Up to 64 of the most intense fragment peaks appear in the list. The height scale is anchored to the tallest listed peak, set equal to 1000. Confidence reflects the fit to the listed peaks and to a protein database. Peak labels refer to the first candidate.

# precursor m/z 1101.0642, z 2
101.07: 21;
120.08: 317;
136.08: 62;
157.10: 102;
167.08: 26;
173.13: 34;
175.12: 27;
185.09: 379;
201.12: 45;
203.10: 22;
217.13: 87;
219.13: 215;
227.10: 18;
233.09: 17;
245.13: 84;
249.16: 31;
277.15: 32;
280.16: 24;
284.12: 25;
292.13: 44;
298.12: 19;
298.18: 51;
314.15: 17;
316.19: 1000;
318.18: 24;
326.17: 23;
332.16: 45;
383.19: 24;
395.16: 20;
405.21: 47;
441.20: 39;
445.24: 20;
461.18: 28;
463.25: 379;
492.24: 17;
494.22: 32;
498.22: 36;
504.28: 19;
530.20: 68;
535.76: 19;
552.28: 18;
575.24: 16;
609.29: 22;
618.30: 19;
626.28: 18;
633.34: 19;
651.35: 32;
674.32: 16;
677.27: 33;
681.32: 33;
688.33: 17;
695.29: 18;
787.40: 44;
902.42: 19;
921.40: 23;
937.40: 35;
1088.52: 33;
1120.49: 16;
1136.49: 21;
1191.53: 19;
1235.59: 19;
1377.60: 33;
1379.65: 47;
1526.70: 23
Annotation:
* 219.13 = y2 +SI
* 316.19 = y3 +P
* 463.25 = y4 +F
* 277.15 = b2 +IY
* 405.21 = b3 +Q
* 688.33 = b6 +GPE
* 787.40 = b7 +V
* 902.42 = b8 +D
* 1088.52 = b10 +SV
* 1235.59 = b11 +F
* 1379.65 = b13 +SG
* 1526.70 = b14 +F
* 201.12 = y2-H2O
* 298.18 = y3-H2O
* 445.24 = y4-H2O
* 249.16 = a2
* 157.10 = internal PS-CO
* 167.08 = internal PS-H2O
* 185.09 = internal PS
* 217.13 = internal FP-CO
* 227.10 = internal PE
* 245.13 = internal FP
* 284.12 = internal GPE
* 292.13 = internal YQ
* 314.15 = internal FPS-H2O
* 318.18 = internal GFL
* 326.17 = internal PEV
* 332.16 = internal FPS
* 383.19 = internal GPEV
* 441.20 = internal PEVD
* 101.07 = imm Q
* 120.08 = imm F
* 136.08 = imm Y
First choice: IYQGPEVDSVFSGFLVFPSI
ID confidence: 99%
Modified residues: none
Chemical formula: C106H153N21O30
Precursor error: +2.1 ppm
Bond coverage: 12 of 19
Taxon: Felis catus

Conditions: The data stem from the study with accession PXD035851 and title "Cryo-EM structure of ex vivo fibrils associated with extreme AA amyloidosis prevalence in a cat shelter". Organism of origin: Felis catus. Sample details: strain: domestic short hair; material: kidney; health: AA amyloidosis with renal failure; setting: animal shelter. The proteins had been digested by trypsin. Fragmentation by HCD; spectra measured on Q Exactive.